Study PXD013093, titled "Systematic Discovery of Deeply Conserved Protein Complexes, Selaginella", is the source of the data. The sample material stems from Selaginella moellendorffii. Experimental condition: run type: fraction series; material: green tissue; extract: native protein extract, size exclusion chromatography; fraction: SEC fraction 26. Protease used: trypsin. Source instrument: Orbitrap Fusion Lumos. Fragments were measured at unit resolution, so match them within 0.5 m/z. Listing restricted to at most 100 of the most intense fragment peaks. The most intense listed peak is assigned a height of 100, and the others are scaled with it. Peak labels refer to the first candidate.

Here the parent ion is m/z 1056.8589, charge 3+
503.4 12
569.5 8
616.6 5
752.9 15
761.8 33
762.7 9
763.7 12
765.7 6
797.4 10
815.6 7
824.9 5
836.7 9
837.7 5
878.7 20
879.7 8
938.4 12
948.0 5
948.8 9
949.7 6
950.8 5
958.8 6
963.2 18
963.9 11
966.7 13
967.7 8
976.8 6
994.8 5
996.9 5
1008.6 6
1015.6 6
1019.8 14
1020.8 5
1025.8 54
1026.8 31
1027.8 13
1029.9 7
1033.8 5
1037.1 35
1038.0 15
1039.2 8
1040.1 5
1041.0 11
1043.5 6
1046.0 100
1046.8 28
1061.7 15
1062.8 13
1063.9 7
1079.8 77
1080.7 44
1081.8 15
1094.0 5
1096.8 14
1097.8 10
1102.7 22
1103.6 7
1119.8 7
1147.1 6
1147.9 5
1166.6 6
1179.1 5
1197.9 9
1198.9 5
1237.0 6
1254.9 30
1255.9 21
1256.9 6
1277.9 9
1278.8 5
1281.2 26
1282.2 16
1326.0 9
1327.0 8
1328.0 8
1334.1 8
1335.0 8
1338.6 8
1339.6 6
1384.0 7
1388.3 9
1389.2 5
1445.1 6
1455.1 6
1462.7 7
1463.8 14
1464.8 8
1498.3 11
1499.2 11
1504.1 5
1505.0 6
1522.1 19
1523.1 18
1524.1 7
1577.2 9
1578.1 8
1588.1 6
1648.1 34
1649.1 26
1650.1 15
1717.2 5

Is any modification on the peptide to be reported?
No, none to report.

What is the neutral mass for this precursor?
3167.555 Da, from (m/z − 1.00728) × 3.

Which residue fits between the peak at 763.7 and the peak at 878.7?
The gap amounts to 115.0; the matching residue is aspartate (D) at residue mass 115.0.

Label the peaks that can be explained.
1046.0 y20++ | 1079.8 b9+ | 1025.8 y8+ | 1080.7 b9+ iso1 | 1037.1 b20++ | 1648.1 b15+ | 761.8 y14++ | 1026.8 y8+ iso1 | 1254.9 y11+ | 1649.1 b15+ iso1 | 1255.9 y11+ iso1 | 878.7 y7+ | 1522.1 y14+ | 1523.1 y14+ iso1 | 1061.7 b9-H2O+ | 1463.8 b13+ | 1096.8 y9+ | 966.7 b8+ | 1062.8 b9-H2O+ iso1 | 503.4 y4+ | 763.7 y6+ | 797.4 y15++ | 1097.8 y9+ iso1 | 1577.2 b14+ | 1326.0 y12+ | 1197.9 y10+ | 1277.9 b11+ | 1335.0 b12+ | 1578.1 b14+ iso1 | 879.7 y7+ iso1 | 1327.0 y12+ iso1 | 967.7 b8+ iso1 | 1334.1 b25++ | 1464.8 b13+ iso1 | 1198.9 y10+ iso1 | 616.6 y5+ | 1278.8 b11+ iso1

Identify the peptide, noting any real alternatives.
#1 YTPVDDFQIPTGELAPVAGTAFDFLQEAR	99%

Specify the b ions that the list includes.
b8, b9, b11, b12, b13, b14, b15, b20 and b25.

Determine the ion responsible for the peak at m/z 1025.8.
It is y8+ at m/z 1025.8: the last 8 residues (FDFLQEAR), charge 1+.

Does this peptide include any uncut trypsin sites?
Count: 0.

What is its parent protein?
Aldose 1-epimerase (SELMODRAFT_230384, D8R045), residues 208 to 236 (shared; other genes: 1).